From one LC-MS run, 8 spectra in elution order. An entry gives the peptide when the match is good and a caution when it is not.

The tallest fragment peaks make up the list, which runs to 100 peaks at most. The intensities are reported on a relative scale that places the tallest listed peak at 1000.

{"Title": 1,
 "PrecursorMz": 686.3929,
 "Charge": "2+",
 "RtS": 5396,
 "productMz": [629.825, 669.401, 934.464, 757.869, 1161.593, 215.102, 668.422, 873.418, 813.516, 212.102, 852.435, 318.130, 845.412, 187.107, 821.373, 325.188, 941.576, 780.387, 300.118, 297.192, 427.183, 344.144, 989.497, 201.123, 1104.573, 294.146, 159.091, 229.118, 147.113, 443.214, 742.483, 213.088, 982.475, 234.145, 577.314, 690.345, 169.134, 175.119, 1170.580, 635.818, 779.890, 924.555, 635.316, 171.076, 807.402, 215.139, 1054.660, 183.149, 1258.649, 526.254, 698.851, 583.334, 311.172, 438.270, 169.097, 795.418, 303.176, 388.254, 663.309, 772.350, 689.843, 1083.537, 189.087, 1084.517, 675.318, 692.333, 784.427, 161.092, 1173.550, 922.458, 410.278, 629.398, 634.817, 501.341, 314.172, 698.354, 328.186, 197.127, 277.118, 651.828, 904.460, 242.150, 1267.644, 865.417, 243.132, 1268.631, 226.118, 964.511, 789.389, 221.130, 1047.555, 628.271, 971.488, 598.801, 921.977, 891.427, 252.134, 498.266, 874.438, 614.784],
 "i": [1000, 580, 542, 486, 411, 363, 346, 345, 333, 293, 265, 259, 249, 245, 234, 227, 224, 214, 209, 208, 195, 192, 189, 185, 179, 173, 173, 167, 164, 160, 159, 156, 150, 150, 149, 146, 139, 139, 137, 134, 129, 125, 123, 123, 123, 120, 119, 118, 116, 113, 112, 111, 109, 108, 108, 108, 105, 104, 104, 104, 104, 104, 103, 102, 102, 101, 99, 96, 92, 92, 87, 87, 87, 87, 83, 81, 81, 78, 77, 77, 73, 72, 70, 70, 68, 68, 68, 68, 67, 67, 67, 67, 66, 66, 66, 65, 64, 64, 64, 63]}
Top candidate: STELQALQILQK
Confidence: 90%
Not ruled out: none
Elemental formula: C60H106N16O20
Backbone bonds with an ion: 9 of 11
Peaks accounted for: 147.113 is y1 | 161.092 is a2 | 171.076 is b2-H2O | 189.087 is b2 | 300.118 is b3-H2O | 318.130 is b3 | 388.254 is y3 | 501.341 is y4 | 629.398 is y5 | 742.483 is y6 | 813.516 is y7 | 924.555 is y8-NH3 | 941.576 is y8 | 1054.660 is y9

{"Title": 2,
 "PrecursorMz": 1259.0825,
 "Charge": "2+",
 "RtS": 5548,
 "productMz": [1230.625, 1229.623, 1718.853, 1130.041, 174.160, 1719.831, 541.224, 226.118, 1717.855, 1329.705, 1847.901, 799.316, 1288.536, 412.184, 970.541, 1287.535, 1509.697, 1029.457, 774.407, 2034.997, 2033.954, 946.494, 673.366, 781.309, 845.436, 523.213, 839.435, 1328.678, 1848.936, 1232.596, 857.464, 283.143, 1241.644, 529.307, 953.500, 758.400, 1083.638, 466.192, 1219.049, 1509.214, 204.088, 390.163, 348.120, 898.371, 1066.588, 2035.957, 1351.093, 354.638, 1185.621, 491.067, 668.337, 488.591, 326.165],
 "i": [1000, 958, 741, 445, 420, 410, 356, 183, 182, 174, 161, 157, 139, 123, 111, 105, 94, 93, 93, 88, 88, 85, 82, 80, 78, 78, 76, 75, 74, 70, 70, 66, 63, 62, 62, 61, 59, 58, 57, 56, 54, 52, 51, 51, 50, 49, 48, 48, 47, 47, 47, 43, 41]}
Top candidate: EEPQGEEPEYVPWTATSGPSGIR isolated at M+1
Confidence: 90%
Not ruled out: none
Elemental formula: C110H162N28O40
Backbone bonds with an ion: 9 of 22
Source protein: Nuclear pore complex protein Nup133 (Nup133, A0A9J7JJ41)
Peaks accounted for: 390.163 is int(PEY) | 412.184 is int(EPQG) | 466.192 is b4-H2O | 523.213 is b5-H2O | 529.307 is y5 | 541.224 is b5 | 673.366 is y7 | 774.407 is y8 | 799.316 is b7 | 845.436 is y9 | 946.494 is y10 | 1229.623 is y12 | 1230.625 is y12 isotope | 1287.535 is b11 | 1288.536 is b11 isotope | 1328.678 is y13 | 1717.855 is y16 | 1718.853 is y16 isotope

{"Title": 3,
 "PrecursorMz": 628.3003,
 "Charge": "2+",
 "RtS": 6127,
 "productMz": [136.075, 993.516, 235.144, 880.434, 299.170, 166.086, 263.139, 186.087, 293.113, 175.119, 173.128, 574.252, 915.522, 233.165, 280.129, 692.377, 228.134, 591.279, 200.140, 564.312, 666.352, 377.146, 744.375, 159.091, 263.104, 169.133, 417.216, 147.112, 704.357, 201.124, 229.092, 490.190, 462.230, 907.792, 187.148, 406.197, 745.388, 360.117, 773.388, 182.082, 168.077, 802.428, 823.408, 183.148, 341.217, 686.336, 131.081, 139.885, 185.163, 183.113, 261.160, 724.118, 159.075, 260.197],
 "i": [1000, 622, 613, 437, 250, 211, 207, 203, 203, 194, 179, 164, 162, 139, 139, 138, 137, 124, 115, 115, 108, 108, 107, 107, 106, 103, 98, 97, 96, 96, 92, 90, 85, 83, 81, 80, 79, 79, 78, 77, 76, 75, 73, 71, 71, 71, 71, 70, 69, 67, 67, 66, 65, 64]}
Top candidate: QGLYELSANNF
Confidence: 99%
Not ruled out: none
Elemental formula: C56H82N14O19
Backbone bonds with an ion: 7 of 10
Peaks accounted for: 136.075 is imm(Y) | 166.086 is y1 | 168.077 is b2-H2O | 186.087 is b2 | 263.104 is y2-NH3 | 280.129 is y2 | 299.170 is b3 | 377.146 is y3-NH3 | 406.197 is int(LYE) | 462.230 is b4 | 574.252 is b5-NH3 | 591.279 is b5 | 704.357 is b6 | 773.388 is b7-H2O

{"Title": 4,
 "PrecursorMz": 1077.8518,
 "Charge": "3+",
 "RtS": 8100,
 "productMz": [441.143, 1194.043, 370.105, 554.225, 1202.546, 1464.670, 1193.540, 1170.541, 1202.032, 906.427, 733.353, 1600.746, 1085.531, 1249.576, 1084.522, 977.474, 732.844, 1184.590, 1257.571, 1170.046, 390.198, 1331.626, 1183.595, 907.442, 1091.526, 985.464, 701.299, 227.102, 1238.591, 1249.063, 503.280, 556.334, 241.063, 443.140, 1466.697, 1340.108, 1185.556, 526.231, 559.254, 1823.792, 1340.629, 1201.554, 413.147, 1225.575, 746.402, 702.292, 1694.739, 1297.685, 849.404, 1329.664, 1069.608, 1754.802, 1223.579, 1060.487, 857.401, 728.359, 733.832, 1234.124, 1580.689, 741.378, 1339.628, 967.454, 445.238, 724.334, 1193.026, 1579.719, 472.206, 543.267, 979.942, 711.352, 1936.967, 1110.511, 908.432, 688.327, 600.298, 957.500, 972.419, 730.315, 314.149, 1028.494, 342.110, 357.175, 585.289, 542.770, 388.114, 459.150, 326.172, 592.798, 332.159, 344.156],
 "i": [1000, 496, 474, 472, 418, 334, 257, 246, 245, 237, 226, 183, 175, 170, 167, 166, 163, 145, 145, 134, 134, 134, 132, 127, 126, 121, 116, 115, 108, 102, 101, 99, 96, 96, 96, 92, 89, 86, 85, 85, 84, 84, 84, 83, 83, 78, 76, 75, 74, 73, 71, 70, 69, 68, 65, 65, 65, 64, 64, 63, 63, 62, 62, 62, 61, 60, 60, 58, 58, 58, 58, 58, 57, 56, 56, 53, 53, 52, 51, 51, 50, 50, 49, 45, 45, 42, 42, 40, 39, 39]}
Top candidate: AGGSAVDAVEGAVVILENDPEFNAGCGSVLNEK
Confidence: 99%
Not ruled out: none
Elemental formula: C137H219N37O51S
Backbone bonds with an ion: 16 of 32
Peaks accounted for: 344.156 is b5 | 357.175 is int(LEN) | 390.198 is y3 | 472.206 is int(LEND) | 503.280 is y4 | 559.254 is int(PEFNA) | 724.334 is y14-NH3++ | 728.359 is b9 | 732.844 is y14++ | 746.402 is y7 | 849.404 is y8 | 857.401 is b10 | 906.427 is y9 | 967.454 is b12-H2O | 977.474 is y10 | 985.464 is b12 | 1084.522 is b13 | 1085.531 is b13 isotope | 1091.526 is y11 | 1183.595 is b14 | 1184.590 is b14 isotope | 1238.591 is y12 | 1464.670 is y14 | 1579.719 is y15

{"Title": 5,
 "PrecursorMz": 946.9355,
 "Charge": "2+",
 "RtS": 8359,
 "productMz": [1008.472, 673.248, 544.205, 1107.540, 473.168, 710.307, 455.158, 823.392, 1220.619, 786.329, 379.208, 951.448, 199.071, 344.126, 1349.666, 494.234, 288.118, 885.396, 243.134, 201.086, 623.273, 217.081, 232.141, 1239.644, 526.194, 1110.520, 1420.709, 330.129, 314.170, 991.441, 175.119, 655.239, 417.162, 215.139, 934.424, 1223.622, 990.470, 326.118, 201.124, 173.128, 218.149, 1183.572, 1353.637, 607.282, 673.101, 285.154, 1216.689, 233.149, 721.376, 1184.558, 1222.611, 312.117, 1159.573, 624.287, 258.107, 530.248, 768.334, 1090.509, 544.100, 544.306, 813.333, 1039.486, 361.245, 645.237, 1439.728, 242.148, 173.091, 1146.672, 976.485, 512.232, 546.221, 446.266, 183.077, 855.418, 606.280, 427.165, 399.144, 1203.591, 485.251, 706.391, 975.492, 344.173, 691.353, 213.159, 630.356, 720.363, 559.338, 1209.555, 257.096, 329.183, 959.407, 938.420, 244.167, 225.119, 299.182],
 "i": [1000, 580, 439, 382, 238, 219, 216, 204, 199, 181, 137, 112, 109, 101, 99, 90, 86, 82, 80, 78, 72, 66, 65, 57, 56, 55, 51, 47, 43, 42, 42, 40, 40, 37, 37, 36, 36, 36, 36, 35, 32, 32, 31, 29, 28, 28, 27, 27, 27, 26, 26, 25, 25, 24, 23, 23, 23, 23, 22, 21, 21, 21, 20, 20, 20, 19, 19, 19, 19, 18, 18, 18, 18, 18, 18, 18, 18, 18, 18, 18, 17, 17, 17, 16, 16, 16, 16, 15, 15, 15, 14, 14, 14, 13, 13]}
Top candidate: C(pyrocam)LSEAELVGQLSEDFGR
Confidence: 75%
Not ruled out: none
Peaks accounted for: 173.091 is int(EA-CO) | 173.128 is int(LS-CO) | 175.119 is y1 | 183.077 is int(EA-H2O) | 199.071 is int(SE-H2O) | 201.086 is int(EA) | 201.124 is int(LS) | 213.159 is int(LV) | 215.139 is int(EL-CO) | 217.081 is int(SE) | 232.141 is y2 | 242.148 is int(QL) | 243.134 is int(EL) | 257.096 is b2 | 285.154 is int(VGQ) | 288.118 is int(SEA) | 312.117 is int(EAE-H2O) | 314.170 is int(AEL) | 326.118 is b3-H2O | 329.183 is int(QLS) | 330.129 is int(EAE) | 344.126 is b3 | 379.208 is y3 | 417.162 is int(SEAE) | 455.158 is b4-H2O | 473.168 is b4 | 494.234 is y4 | 526.194 is b5-H2O | 544.205 is b5 | 623.273 is y5 | 655.239 is b6-H2O | 673.248 is b6 | 710.307 is y6 | 786.329 is b7 | 823.392 is y7 | 885.396 is b8 | 934.424 is y8-NH3 | 938.420 is precursor-NH3++ | 951.448 is y8 | 990.470 is y9-H2O | 991.441 is y9-NH3 | 1008.472 is y9 | 1090.509 is y10-NH3 | 1107.540 is y10 | 1183.572 is b11 | 1203.591 is y11-NH3 | 1220.619 is y11 | 1349.666 is y12 | 1420.709 is y13

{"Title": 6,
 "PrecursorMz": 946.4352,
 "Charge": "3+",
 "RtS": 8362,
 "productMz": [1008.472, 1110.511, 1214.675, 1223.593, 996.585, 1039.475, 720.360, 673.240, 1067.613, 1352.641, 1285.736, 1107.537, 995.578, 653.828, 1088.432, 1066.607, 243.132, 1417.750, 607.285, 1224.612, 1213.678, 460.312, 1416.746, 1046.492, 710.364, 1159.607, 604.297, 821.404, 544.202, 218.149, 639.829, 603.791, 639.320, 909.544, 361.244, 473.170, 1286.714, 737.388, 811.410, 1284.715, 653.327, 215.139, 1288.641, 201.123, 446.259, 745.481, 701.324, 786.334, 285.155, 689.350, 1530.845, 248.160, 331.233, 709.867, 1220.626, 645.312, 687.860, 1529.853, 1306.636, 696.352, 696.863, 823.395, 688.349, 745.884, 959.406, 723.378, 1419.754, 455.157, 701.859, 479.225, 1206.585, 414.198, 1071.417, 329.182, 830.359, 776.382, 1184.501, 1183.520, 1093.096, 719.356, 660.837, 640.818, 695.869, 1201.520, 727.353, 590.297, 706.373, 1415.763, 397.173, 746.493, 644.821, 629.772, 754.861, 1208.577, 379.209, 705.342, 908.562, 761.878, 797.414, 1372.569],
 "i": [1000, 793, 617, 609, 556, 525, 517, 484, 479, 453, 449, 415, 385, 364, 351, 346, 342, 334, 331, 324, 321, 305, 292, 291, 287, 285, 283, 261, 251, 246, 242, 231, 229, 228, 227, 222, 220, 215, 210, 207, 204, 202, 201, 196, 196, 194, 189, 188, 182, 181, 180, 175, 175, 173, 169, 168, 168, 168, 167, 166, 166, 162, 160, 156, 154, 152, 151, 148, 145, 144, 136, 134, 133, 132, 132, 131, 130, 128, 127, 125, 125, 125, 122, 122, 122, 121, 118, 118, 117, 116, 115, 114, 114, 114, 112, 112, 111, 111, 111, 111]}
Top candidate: SLQENEEEEIGNLELAW(diox)DM(ox)LDLAK
Confidence: 90%
Not ruled out: none
Elemental formula: C120H189N29O48S
Backbone bonds with an ion: 16 of 23
Source protein: Nuclear autoantigenic sperm protein (Nasp, A0A8C2QDE0)
Peaks accounted for: 201.123 is b2 | 218.149 is y2 | 285.155 is int(IGN) | 329.182 is b3 | 331.233 is y3 | 414.198 is int(EIGN) | 446.259 is y4 | 603.791 is y10-NH3++ | 604.297 is y10-NH3++ isotope | 689.350 is y6-NH3 | 706.373 is y6 | 821.404 is y7 | 830.359 is b7 | 959.406 is b8 | 1039.475 is y8 | 1071.417 is b9-NH3 | 1088.432 is b9 | 1110.511 is y9 | 1183.520 is b10-H2O | 1184.501 is b10-NH3 | 1201.520 is b10 | 1223.593 is y10 | 1288.641 is y11-CH4SO | 1352.641 is y11 | 1372.569 is b12

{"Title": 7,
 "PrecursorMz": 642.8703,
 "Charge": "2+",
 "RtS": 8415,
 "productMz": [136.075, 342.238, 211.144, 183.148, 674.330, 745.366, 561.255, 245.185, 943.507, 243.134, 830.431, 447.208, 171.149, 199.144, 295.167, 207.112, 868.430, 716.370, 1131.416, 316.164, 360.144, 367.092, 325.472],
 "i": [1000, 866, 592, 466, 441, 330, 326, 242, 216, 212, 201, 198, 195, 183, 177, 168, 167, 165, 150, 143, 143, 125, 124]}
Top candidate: VVAPFMANIPLL
Confidence: 90%
Not ruled out: none
Elemental formula: C62H101N13O14S
Backbone bonds with an ion: 5 of 11
Peaks accounted for: 171.149 is a2 | 199.144 is b2 | 245.185 is y2 | 316.164 is int(APF) | 342.238 is y3 | 447.208 is int(APFM) | 674.330 is int(PFMANI) | 716.370 is b7 | 830.431 is b8 | 943.507 is b9

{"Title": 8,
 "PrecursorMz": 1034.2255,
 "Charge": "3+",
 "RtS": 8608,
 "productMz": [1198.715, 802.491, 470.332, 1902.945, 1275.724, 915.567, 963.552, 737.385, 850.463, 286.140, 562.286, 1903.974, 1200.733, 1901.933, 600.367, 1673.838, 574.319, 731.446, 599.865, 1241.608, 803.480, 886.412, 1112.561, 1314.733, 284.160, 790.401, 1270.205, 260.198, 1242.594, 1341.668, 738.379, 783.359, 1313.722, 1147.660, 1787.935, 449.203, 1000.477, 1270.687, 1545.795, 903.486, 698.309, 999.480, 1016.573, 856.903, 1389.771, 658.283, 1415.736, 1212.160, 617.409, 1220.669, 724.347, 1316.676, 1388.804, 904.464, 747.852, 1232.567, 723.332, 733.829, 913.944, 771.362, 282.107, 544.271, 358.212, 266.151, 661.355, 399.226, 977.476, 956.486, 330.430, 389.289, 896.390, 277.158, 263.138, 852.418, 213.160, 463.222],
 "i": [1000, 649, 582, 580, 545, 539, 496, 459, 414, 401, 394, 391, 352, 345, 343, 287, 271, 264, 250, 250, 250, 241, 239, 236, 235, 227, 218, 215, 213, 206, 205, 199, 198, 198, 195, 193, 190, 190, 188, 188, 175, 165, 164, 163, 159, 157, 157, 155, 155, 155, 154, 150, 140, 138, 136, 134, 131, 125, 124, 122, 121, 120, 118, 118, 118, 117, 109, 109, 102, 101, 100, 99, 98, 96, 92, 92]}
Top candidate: ADVYLVELLYHVEELDPSVLANFPLLK isolated at M+1
Confidence: 99%
Not ruled out: none
Elemental formula: C147H227N31O42
Backbone bonds with an ion: 18 of 26
Peaks accounted for: 260.198 is y2 | 266.151 is int(PSV-H2O) | 284.160 is int(PSV) | 286.140 is b3 | 358.212 is int(FPL) | 449.203 is b4 | 470.332 is y4 | 544.271 is b5-H2O | 562.286 is b5 | 599.865 is y11++ | 600.367 is y5-NH3 | 617.409 is y5 | 661.355 is b6 | 731.446 is y6 | 790.401 is b7 | 802.491 is y7 | 903.486 is b8 | 915.567 is y8 | 1016.573 is b9 | 1198.715 is y11 | 1313.722 is y12 | 1314.733 is y12 isotope | 1316.676 is b11 | 1415.736 is b12 | 1673.838 is b14 | 1901.933 is b16 | 1902.945 is b16 isotope

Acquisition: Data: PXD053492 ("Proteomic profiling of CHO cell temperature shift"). Sample: Cricetulus griseus. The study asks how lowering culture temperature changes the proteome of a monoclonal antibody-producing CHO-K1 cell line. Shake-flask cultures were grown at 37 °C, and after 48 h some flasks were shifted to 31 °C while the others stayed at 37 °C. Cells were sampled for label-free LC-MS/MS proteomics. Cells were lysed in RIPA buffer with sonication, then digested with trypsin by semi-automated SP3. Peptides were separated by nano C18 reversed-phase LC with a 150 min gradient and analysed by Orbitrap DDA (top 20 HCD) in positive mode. Recorded for this sample: strain: CHO-K1 (monoclonal antibody producing); material: cells; medium: SFM-II; treatment: temperature shift to 31 °C. Protease used: trypsin. Fragmentation by HCD; spectra measured on Orbitrap Eclipse.